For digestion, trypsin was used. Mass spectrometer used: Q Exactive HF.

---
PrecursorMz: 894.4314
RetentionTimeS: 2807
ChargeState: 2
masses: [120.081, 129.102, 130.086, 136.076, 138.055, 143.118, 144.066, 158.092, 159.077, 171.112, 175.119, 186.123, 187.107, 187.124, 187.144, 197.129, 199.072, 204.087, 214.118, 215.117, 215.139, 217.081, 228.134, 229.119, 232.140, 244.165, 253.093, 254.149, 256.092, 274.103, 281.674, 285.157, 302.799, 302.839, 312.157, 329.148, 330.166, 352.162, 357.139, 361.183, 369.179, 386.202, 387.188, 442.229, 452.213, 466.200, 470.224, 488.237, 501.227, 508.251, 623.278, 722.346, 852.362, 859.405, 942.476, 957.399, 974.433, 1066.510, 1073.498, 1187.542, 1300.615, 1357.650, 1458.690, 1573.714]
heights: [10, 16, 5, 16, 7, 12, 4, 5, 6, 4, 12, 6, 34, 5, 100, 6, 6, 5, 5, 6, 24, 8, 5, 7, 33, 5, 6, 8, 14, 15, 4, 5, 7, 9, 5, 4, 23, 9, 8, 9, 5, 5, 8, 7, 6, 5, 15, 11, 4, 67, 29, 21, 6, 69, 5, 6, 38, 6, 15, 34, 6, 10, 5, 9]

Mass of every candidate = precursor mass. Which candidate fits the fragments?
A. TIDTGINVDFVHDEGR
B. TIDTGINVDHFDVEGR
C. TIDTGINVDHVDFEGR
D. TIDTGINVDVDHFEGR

Result: C, TIDTGINVDHVDFEGR.

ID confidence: 99%
Annotated peaks: 120.081 is imm. F, 143.118 is internal-GI-CO, 158.092 is y_1-NH3, 159.077 is internal-TG, 171.112 is internal-GI, 175.119 is y_1, 186.123 is internal-NV-CO, 187.144 is a_2, 197.129 is b_2-H2O, 199.072 is internal-DT-H2O, 214.118 is internal-NV, 215.117 is y_2-NH3, 215.139 is b_2, 217.081 is internal-DT, 228.134 is internal-IN, 229.119 is internal-ID, 232.140 is y_2, 253.093 is internal-DH, 256.092 is internal-DTG-H2O, 274.103 is internal-DTG, 285.157 is internal-GIN, 312.157 is b_3-H2O, 329.148 is internal-NVD, 330.166 is b_3, 352.162 is internal-VDH, 361.183 is y_3, 386.202 is internal-TGIN, 387.188 is internal-IDTG, 442.229 is internal-INVD, 470.224 is b_5-H2O, 488.237 is b_5, 508.251 is y_4, 623.278 is y_5, 722.346 is y_6, 859.405 is y_7, 957.399 is y_8-NH3, 974.433 is y_8, 1066.510 is b_10, 1073.498 is y_9, 1187.542 is y_10, 1300.615 is y_11, 1357.650 is y_12, 1458.690 is y_13, 1573.714 is y_14